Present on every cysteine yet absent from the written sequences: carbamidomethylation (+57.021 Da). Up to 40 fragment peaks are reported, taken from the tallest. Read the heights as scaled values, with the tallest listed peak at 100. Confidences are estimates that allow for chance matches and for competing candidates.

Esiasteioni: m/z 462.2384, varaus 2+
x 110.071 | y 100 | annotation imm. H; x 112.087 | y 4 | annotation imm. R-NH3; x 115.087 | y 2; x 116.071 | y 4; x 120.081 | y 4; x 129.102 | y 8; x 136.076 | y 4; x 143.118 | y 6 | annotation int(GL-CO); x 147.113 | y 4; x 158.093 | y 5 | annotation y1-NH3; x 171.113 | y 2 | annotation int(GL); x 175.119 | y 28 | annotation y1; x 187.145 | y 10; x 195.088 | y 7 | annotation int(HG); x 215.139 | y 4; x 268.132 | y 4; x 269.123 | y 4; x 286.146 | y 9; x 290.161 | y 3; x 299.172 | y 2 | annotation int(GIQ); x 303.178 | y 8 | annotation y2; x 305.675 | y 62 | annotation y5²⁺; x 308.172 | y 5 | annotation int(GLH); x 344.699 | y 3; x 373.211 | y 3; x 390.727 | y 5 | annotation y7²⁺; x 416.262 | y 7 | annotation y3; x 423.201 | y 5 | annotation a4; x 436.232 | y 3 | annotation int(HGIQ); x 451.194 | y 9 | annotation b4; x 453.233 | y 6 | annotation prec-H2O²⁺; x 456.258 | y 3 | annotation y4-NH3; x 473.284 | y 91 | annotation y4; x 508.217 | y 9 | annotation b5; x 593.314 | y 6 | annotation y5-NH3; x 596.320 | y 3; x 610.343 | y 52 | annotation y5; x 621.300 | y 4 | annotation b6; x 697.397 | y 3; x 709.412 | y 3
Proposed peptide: [+27.9949]-DGLHGIQR
Confidence in the match: very likely, 85%
Competing matches: something unlisted (long shot, 15%)
Modifications: formylation on the N-terminus
Theoretical neutral mass: 922.4621 Da
Precursor mass error: +0.2 ppm
Bonds covered: 6 of 7
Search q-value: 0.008
Protein: Laminin subunit alpha-3 (LAMA3, Q16787)
Neutral mass: 922.462 Da

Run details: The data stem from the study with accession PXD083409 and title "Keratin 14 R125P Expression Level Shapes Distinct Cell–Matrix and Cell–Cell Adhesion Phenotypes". Organism(s): Homo sapiens. Sample details: material: integrin adhesion complexes from keratinocytes; time: 72 h culture; extract: DTBP-crosslinked integrin adhesion complex isolation, in-gel trypsin digestion. Peptides were produced with trypsin as the protease. These spectra were measured on Q Exactive HF.